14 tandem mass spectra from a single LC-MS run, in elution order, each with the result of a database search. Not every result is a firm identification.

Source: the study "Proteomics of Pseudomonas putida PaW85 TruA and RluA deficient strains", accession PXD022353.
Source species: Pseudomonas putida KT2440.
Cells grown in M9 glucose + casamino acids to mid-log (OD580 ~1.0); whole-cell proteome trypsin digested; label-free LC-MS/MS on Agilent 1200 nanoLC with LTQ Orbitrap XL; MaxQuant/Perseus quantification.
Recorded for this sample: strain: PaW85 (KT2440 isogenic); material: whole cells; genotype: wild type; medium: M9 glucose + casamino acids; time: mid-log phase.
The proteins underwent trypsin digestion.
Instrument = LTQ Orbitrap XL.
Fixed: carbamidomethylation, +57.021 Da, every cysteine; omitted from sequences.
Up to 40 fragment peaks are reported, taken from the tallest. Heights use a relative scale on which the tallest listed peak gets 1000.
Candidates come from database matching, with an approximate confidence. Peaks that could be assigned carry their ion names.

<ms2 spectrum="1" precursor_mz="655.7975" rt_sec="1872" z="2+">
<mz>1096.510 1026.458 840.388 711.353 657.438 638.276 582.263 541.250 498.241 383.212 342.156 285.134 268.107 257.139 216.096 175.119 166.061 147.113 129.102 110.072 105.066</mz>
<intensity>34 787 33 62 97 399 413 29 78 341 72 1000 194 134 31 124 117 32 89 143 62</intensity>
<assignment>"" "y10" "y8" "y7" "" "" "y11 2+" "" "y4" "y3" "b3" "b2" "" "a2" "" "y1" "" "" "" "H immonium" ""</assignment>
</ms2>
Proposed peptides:
1. FHGEEAAAN[+0.9840]AHR	near certain
Formula: C55H79N19O19 | Monoisotopic mass: 1309.5800 Da | Share of listed intensity explained: 75% | Bond coverage: 8 of 11 | Protein: Tyrosine--tRNA ligase (tyrS, Q88QQ2)

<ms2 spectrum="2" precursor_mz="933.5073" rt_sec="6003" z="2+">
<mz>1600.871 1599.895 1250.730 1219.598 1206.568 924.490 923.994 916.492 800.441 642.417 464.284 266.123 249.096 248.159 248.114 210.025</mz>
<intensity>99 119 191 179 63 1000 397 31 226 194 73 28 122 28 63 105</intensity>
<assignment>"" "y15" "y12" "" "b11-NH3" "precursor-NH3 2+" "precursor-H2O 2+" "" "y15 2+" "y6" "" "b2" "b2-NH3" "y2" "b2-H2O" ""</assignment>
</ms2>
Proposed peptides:
1. QHPDHPAAQQLPLALTK as its M+1 isotope	very likely
Formula: C83H133N25O24 | Monoisotopic mass: 1863.9955 Da | Share of listed intensity explained: 83% | Bond coverage: 4 of 16 | Protein: Lipoprotein (PP_1325, Q88N87)

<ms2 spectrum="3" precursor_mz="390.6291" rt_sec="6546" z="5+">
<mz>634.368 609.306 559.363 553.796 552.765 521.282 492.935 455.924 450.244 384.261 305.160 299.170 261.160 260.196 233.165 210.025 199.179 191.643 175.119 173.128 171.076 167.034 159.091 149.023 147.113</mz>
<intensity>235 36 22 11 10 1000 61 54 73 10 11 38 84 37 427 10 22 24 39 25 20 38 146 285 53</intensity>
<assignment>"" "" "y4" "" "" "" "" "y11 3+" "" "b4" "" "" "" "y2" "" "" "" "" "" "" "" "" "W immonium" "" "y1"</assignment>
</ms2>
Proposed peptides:
1. LKAAAQSIDRTPHWLIK as its M+1 isotope	very likely
Formula: C89H146N26O23 | Monoisotopic mass: 1947.1054 Da | Share of listed intensity explained: 12% | Bond coverage: 5 of 16 | Protein: Bifunctional protein PutA (putA, Q88D80)

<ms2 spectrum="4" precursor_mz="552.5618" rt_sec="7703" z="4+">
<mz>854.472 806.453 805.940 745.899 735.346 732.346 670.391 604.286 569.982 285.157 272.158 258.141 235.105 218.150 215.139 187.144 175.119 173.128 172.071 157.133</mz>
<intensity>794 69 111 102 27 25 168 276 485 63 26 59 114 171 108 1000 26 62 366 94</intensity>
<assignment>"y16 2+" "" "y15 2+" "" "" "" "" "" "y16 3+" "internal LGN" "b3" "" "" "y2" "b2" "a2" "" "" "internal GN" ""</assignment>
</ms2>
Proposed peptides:
1. TLGNLPAEERPKVGALINDAK as its M+1 isotope	likely

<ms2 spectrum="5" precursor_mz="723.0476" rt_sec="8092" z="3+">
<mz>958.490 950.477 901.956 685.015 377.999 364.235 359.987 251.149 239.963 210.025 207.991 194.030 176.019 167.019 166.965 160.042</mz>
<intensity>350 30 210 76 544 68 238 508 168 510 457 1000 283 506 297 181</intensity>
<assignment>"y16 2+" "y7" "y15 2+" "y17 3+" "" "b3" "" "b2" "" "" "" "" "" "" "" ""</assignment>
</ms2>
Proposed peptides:
1. LHLTQSALSHQFKELEER as its M+1 isotope	toss-up

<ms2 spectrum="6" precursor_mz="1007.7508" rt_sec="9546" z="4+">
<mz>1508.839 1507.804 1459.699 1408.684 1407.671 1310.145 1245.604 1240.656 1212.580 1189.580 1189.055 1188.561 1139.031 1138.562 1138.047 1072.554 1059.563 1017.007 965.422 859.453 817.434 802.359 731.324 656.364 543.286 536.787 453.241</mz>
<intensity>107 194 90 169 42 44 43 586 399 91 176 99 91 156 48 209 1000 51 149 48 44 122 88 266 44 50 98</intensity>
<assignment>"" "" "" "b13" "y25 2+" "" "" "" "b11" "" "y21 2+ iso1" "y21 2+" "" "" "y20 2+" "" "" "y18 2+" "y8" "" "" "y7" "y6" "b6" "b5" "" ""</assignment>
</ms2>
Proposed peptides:
1. IRTGDLPTENDPVELTNQNTPLKVNGMLYACTAHSR as its M+2 isotope	toss-up
2. IRTGDLPTENDPVELTNQNTPLKVN[+0.9840]GMLYACTAHSR as its M+1 isotope	long shot
3. IRTGDLPTENDPVELTN[+0.9840]QNTPLKVNGMLYACTAHSR as its M+1 isotope	long shot
4. IRTGDLPTENDPVELTNQN[+0.9840]TPLKVNGMLYACTAHSR as its M+1 isotope	long shot
A deamidated peptide is hard to tell from a heavier isotope of the unmodified one.
Protein: Quinoprotein glucose dehydrogenase (gcd, Q88MX4)

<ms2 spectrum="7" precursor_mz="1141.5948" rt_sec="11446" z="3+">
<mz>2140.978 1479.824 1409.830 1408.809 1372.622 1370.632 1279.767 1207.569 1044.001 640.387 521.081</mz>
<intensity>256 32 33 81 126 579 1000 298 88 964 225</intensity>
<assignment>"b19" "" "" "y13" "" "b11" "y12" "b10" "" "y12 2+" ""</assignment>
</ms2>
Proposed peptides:
1. EFGRDQFEVVYPSVSAEAEPPVTVVDKVVAR as its M+3 isotope	toss-up

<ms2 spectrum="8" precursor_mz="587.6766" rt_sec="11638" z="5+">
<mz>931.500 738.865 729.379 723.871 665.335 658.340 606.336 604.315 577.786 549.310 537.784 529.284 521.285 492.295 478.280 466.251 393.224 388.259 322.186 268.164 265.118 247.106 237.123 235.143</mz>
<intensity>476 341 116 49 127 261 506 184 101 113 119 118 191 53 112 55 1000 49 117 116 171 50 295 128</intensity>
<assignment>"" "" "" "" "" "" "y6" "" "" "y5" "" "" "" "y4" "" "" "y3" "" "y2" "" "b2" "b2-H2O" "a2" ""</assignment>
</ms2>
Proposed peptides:
1. YTLAADMTHEICKAYDVESEGGVAFR as its M+1 isotope	toss-up

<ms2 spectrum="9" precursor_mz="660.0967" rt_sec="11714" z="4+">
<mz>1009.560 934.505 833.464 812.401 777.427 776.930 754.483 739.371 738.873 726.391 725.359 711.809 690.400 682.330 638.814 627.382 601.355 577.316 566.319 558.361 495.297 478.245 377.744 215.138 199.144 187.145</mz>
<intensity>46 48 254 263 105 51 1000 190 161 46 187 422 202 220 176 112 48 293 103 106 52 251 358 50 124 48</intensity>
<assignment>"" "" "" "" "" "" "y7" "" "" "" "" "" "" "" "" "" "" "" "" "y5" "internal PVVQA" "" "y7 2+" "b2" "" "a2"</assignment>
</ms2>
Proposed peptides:
1. ITPGCAGIWSDAHAQAFVPVVQAIK as its M+1 isotope	toss-up

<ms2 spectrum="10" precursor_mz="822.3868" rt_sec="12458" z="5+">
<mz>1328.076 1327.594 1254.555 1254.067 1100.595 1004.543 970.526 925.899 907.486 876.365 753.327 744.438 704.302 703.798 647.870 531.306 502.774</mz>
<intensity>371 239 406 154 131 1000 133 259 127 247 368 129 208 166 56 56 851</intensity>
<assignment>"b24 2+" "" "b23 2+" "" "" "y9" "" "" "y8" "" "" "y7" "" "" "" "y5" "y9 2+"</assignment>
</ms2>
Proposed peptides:
1. AKYHGYDNEQEGVM[+15.9949]DVVNGKADAFVYDAPYNVVAVDK as its M+1 isotope	toss-up

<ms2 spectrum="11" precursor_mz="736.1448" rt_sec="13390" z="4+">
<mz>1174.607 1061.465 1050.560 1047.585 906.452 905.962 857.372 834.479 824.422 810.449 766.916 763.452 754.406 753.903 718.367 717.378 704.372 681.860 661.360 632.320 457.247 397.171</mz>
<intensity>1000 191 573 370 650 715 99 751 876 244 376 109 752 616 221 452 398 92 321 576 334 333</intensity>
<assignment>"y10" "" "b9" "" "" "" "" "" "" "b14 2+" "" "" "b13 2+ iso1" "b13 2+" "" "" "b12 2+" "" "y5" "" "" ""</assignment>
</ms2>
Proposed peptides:
1. RKLAEEHSVPPYVIFPDSTLLEMLR as its M+1 isotope	very likely
Formula: C134H214N34O38S | Monoisotopic mass: 2939.5579 Da | Share of listed intensity explained: 39% | Bond coverage: 6 of 24 | Protein: DNA helicase RecQ (recQ, Q88EE9)

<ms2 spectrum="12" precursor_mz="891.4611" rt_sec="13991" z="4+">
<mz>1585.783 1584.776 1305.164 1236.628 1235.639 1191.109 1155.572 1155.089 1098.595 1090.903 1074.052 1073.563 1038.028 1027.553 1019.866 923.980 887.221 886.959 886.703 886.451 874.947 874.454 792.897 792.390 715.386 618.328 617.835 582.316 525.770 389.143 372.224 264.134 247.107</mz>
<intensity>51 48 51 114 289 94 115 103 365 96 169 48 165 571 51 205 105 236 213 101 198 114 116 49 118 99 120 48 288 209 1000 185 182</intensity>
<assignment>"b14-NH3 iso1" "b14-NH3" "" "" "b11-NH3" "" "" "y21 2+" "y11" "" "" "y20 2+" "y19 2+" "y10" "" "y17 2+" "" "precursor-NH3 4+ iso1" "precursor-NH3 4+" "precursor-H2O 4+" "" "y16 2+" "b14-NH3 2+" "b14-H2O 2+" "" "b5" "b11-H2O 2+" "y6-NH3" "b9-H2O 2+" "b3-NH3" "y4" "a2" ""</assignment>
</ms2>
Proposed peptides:
1. QYNVLVVHDLAYADIVYDGWKAPSIMQVPGAK as its M+2 isotope	likely
2. QYDVLVVHDLAYADIVYDGWKAPSIMQVPGAK as its M+1 isotope	long shot
The evidence is split between these peptides.

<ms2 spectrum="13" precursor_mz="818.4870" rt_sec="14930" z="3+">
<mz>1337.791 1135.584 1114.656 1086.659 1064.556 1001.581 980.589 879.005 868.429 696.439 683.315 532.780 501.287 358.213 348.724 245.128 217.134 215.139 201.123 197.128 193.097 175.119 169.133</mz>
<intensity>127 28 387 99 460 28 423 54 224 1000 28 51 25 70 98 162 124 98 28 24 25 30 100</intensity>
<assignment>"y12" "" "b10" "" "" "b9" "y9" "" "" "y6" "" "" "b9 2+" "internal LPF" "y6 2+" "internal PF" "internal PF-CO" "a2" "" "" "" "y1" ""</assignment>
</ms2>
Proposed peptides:
1. IEPRPLPPTLPFLGNLPPLLTR as its M+2 isotope	toss-up

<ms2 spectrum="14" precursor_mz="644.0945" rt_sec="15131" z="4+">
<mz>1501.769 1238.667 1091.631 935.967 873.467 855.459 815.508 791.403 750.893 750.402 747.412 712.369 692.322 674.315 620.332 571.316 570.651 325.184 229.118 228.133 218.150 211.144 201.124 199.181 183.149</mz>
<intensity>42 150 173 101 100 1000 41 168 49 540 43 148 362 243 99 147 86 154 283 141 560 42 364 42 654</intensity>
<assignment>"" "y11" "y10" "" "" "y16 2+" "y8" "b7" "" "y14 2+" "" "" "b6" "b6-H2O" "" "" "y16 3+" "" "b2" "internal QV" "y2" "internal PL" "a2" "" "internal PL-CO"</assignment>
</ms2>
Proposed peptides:
1. VETFSQVAPLGGFFFEGALKLDAK as its M+2 isotope	very likely
Formula: C122H183N27O34 | Monoisotopic mass: 2570.3421 Da | Share of listed intensity explained: 84% | Bond coverage: 9 of 23 | Protein: Glutamate--tRNA ligase (gltX, Q88LF6)